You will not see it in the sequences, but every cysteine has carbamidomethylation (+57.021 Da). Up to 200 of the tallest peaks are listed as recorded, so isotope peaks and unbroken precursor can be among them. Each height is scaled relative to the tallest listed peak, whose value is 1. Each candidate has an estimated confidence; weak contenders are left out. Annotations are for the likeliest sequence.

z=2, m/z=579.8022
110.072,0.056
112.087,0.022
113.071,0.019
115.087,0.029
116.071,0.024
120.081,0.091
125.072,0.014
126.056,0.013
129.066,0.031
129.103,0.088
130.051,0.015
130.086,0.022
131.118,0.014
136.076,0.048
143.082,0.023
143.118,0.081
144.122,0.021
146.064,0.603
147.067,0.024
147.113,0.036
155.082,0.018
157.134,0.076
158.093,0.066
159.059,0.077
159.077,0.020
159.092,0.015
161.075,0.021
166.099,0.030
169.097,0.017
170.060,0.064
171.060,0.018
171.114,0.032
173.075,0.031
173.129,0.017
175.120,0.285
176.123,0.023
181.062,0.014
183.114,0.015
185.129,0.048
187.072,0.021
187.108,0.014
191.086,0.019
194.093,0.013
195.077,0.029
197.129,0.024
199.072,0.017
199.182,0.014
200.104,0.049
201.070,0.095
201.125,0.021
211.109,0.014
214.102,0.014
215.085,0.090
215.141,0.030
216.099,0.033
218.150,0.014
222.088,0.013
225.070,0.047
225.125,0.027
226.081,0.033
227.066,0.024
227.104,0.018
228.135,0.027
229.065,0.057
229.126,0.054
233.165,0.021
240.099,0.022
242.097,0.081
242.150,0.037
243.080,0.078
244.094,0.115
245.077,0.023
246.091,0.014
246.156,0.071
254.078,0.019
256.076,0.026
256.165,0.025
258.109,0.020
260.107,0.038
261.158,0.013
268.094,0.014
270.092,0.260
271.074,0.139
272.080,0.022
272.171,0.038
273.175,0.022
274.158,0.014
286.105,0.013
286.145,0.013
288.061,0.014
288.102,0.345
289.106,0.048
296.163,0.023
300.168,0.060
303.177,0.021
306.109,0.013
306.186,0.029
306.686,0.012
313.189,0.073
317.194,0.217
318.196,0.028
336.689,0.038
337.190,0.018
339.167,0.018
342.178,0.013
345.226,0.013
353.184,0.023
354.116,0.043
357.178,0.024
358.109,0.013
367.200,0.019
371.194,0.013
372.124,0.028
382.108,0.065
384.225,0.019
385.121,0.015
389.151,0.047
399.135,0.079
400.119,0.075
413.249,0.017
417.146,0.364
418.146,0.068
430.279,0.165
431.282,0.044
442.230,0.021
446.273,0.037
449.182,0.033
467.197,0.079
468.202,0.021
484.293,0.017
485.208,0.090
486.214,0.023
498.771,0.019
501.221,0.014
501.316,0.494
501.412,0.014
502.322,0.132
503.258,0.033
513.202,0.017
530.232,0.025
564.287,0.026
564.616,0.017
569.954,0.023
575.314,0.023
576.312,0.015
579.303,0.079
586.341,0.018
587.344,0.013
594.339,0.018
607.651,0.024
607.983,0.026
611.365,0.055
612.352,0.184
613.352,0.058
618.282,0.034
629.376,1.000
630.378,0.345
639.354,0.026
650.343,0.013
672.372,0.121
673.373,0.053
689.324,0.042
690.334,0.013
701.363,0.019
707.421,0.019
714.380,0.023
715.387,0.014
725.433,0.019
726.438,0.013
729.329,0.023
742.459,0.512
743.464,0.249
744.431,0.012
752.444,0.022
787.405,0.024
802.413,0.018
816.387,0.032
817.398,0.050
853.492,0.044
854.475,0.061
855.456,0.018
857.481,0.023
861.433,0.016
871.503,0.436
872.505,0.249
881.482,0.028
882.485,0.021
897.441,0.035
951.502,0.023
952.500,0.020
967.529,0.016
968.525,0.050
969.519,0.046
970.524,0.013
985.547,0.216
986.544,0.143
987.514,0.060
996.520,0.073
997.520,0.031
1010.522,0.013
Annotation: 175.120 -> y1 +R, 246.156 -> y2 +A, 317.194 -> y3 +A, 430.279 -> y4 +I, 501.316 -> y5 +A, 629.376 -> y6 +Q, 742.459 -> y7 +I, 871.503 -> y8 +E, 985.547 -> y9 +N, 288.102 -> b2 +[+42.0106]-MN, 417.146 -> b3 +E, 530.232 -> b4 +I, 729.329 -> b6 +QA, 158.093 -> y1-NH3, 300.168 -> y3-NH3, 413.249 -> y4-NH3, 484.293 -> y5-NH3, 612.352 -> y6-NH3, 725.433 -> y7-NH3, 853.492 -> y8-H2O, 854.475 -> y8-NH3, 967.529 -> y9-H2O, 968.525 -> y9-NH3, 270.092 -> b2-H2O, 271.074 -> b2-NH3, 399.135 -> b3-H2O, 400.119 -> b3-NH3, 513.202 -> b4-NH3, 146.064 -> a1, 260.107 -> a2, 389.151 -> a3, 115.087 -> int. AA-CO, 143.082 -> int. AA, 157.134 -> int. AI-CO, 185.129 -> int. AI, 200.104 -> int. QA, 216.099 -> int. NE-CO, 226.081 -> int. NE-H2O, 242.150 -> int. IQ, 244.094 -> int. NE, 256.165 -> int. AIA, 313.189 -> int. IQA, 339.167 -> int. NEI-H2O, 353.184 -> int. EIQ-H2O, 357.178 -> int. NEI, 371.194 -> int. EIQ, 384.225 -> int. QAIA, 442.230 -> int. EIQA, 112.087 -> imm R-NH3, 147.067 -> a1 isotope, 176.123 -> y1 isotope, 272.080 -> b2-NH3 isotope, 289.106 -> b2 isotope, 318.196 -> y3 isotope, 418.146 -> b3 isotope, 431.282 -> y4 isotope, 502.322 -> y5 isotope, 613.352 -> y6-NH3 isotope, 630.378 -> y6 isotope, 726.438 -> y7-NH3 isotope, 743.464 -> y7 isotope, 872.505 -> y8 isotope, 986.544 -> y9 isotope
Putative IDs:
1) [+42.0106]-MNEIQAIAAR [45%]

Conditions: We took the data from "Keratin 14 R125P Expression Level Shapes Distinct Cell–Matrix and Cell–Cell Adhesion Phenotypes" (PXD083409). The origin of the sample is Homo sapiens. The sample: material: integrin adhesion complexes from keratinocytes; time: 72 h culture; extract: DTBP-crosslinked integrin adhesion complex isolation, in-gel trypsin digestion. The enzyme used for digestion was trypsin. Acquisition instrument: Q Exactive HF.